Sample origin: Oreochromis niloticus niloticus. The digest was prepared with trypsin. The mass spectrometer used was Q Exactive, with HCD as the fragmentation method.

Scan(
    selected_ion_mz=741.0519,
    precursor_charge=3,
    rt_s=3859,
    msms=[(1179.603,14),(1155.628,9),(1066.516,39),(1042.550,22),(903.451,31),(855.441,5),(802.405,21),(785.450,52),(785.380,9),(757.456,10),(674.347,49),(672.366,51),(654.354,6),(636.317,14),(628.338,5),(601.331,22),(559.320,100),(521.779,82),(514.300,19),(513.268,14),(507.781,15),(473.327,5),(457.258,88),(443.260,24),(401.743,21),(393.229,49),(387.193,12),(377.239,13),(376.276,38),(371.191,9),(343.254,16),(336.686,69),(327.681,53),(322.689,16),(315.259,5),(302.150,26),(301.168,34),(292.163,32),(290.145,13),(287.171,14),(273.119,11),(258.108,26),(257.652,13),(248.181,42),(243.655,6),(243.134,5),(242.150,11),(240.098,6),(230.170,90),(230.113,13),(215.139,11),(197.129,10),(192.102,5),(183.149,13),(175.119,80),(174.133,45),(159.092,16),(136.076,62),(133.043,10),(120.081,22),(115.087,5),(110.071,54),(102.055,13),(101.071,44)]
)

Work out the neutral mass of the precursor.
2220.134 Da, obtained as 3 × (m/z − 1.00728).

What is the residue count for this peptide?
17 residues in total.

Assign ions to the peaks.
ion	m/z
y1	175.119
y2	290.145
y5	559.320
y6	674.347
y7	802.405
y8	903.451
y9	1066.516
y10	1179.603
b1	377.239
b2	514.300
b2++	257.652
b3	601.331
b3++	301.168
b4	672.366
b4++	336.686
b5	785.450
b5++	393.229
b6++	457.258
b7	1042.550
b7++	521.779
b8	1155.628
y2-NH3	273.119
y7-NH3	785.380
b3-H2O++	292.163
b4-H2O	654.354
b4-H2O++	327.681
b7-NH3++	513.268
a5	757.456
internal-EI-CO	215.139
internal-TQ	230.113
internal-QE-H2O	240.098
internal-LQ	242.150
internal-EI	243.134
internal-QE	258.108
internal-LQE	371.191
Imm-Q	101.071
Imm-E	102.055
Imm-H	110.071
Imm-F	120.081
Imm-Y	136.076
intact tag	230.170

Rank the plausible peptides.
[TMT6plex]-FHSALQEIYTQN[Deamidated]GLVDR
ID confidence: 99%

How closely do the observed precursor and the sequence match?
theoretical_mz=741.0532; error=-1.8 ppm.

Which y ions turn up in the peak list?
y1, y2, y5, y6, y7, y8, y9 and y10.

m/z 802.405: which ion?
The ion observed at m/z 802.405 is y7. It represents the last 7 residues (QNGLVDR), charge 1+.

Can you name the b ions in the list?
b1, b2, b3, b4, b5, b6, b7 and b8.